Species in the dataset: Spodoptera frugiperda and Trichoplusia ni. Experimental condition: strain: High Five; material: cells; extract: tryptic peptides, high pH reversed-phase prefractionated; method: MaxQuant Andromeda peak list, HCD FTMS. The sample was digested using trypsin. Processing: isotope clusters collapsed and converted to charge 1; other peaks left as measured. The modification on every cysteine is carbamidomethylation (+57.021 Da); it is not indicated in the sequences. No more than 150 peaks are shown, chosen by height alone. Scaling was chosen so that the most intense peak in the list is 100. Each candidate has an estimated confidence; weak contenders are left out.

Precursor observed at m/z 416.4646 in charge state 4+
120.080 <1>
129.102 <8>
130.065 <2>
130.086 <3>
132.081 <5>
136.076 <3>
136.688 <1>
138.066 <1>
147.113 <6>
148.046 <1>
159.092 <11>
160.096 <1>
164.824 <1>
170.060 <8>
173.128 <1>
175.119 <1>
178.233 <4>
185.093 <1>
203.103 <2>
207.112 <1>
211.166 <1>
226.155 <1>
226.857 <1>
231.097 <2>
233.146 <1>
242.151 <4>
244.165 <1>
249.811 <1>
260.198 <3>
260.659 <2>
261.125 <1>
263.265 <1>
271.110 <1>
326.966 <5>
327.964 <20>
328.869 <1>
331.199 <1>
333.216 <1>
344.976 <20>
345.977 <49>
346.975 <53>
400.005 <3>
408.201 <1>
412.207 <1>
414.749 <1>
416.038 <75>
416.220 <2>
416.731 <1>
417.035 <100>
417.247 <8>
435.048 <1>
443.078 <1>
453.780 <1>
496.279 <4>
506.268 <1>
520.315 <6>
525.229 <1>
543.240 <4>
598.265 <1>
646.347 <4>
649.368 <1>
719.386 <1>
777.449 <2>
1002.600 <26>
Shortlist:
- WTEEDPKKEPYLK (0.99)
Elemental formula: C77H115N17O24
Monoisotopic mass: 1661.8301 Da
Precursor mass error: -0.5 ppm
Matched intensity: 15%
Protein match: Tether containing UBX domain for GLUT4 isoform X1 (LOC113495775, A0A7E5VQQ9)
Species: Trichoplusia ni
Residues whose order the peaks leave open: W1-D5, P6-K7, P10-Y11
Marked peaks:
y1-H2O 129.102
y1-NH3 130.086
immonium Y 136.076
y1 147.113
immonium W 159.092
immonium W isotope 160.096
y2 260.198
y4++ 260.659
precursor-NH3++++ 412.207
y4 520.315
y5 649.368
y6 777.449
y8 1002.600